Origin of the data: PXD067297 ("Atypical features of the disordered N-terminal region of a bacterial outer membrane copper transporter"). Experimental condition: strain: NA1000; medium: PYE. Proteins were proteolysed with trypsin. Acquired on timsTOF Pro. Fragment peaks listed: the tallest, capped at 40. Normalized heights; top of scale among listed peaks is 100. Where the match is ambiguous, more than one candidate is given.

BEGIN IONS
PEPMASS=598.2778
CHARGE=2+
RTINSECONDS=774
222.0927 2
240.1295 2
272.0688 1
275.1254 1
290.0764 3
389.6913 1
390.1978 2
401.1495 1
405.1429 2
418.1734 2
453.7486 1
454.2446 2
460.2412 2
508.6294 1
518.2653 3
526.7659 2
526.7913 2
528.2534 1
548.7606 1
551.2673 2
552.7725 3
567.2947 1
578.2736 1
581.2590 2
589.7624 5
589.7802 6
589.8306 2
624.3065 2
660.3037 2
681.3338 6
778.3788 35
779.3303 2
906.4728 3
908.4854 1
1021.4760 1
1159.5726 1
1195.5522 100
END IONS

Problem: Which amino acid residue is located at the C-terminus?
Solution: R (arginine).

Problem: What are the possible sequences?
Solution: {"C[Carbamidomethyl]EKPGGATYGR": "99%"}

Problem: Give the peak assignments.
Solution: b2-H2O (272.0688), b2 (290.0764), y8^2 (389.6913), b3-NH3 (401.1495), b3 (418.1734), y9^2 (453.7486), y10^2 (518.2653), y5 (567.2947), p-NH3^2 (589.7624), y6 (624.3065), y7 (681.3338), y8 (778.3788), y9 (906.4728), p (1195.5522)

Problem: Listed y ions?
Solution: y5, y6, y7, y8, y9 and y10.